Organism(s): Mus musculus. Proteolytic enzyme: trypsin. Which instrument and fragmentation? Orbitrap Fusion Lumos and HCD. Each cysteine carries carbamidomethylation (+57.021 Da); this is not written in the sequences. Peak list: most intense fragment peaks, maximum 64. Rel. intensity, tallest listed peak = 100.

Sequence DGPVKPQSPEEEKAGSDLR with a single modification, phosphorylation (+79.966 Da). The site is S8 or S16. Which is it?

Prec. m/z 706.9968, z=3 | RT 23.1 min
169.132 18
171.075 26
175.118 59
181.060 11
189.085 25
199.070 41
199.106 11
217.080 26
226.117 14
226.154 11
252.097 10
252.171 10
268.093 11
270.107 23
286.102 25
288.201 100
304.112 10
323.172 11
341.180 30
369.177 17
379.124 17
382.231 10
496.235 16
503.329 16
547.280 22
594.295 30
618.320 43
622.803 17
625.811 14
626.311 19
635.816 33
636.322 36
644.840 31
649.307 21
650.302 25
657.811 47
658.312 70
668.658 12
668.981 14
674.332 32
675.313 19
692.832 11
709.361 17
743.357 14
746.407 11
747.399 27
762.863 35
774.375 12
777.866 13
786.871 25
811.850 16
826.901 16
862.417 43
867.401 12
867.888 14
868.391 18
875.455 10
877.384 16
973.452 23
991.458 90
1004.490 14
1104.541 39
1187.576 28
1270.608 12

Compatible with y5 at 547.280, y6 at 618.320 and y9 at 1004.490: S8. Not compatible: S16. Localized to S8: DGPVKPQS(ph)PEEEKAGSDLR.

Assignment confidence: almost certain
Identified fragments: 175.118 y1, 252.097 b3-H2O, 270.107 b3, 288.201 y2, 341.180 a4, 369.177 b4, 547.280 y5, 618.320 y6, 650.302 y12-H3PO4 2+, 674.332 precursor-H3PO4 3+, 746.407 y7, 762.863 y14-H3PO4 2+, 811.850 y14 2+, 826.901 y15-H3PO4 2+, 867.401 b17-H3PO4 2+, 875.455 y8, 1004.490 y9